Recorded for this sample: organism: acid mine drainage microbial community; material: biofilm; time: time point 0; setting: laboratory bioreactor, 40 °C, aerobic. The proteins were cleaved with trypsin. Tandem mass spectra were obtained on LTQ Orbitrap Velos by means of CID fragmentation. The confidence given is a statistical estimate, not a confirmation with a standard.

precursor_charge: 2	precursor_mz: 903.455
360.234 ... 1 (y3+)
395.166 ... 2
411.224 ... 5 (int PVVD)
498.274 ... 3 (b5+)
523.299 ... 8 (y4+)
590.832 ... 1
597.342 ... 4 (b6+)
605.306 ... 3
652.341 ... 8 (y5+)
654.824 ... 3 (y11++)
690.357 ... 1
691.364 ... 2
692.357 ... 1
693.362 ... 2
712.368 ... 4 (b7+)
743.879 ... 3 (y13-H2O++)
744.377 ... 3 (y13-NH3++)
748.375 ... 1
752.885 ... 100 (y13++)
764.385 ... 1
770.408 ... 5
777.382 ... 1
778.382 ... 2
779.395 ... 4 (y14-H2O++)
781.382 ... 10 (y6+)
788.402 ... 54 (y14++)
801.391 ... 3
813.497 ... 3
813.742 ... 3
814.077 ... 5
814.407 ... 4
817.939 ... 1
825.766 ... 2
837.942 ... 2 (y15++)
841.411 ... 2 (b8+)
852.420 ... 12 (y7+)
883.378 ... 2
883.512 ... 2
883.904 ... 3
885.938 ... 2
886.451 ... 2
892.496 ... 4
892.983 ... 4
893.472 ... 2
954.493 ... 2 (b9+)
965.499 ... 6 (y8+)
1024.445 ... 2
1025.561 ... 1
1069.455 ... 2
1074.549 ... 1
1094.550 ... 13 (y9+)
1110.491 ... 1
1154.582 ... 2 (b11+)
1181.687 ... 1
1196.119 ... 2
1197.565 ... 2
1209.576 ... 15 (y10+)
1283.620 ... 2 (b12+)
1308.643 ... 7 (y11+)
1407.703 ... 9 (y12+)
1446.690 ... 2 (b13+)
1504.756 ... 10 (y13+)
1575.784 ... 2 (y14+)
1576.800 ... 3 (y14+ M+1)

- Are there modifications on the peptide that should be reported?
  No reportable modification.

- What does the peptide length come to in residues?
  16 residues long.

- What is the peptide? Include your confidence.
  MVAPVVDELAEEYKGR
Chance of being right: 99%